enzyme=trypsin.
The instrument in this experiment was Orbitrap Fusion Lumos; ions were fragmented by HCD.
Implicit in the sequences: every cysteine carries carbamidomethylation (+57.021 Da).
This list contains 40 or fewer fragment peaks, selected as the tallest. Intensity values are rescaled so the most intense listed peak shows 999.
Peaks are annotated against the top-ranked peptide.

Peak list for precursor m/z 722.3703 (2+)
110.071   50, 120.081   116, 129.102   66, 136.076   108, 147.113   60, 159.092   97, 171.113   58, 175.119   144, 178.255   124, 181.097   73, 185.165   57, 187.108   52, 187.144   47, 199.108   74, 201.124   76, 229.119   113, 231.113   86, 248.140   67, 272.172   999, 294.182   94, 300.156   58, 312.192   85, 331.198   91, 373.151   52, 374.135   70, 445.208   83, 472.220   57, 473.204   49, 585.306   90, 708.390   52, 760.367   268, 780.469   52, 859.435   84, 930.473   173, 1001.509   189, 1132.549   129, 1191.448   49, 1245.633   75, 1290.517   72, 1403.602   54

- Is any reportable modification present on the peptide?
  No reportable modification.

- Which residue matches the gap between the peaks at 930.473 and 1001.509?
  The residue matching the gap of 71.036 is alanine (A), residue mass 71.037.

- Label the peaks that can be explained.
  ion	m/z
a2	171.113
y1	175.119
b2-H2O	181.097
b2	199.108
b3-H2O	294.182
b3	312.192
b6	585.306
y6	760.367
y7	859.435
y8	930.473
y9	1001.509
y10	1132.549
y11	1245.633

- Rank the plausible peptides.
  PTLMAAVPEIMDR
How sure: 99%

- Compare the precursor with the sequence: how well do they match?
  Referenced to the computed m/z of 722.3704, the error is -0.1 ppm.

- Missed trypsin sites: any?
  There are none.

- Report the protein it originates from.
  Fatty acid CoA ligase Acsl3 (ACSL3, O95573), residues 377 to 389 (other genes whose proteins hold it: 1).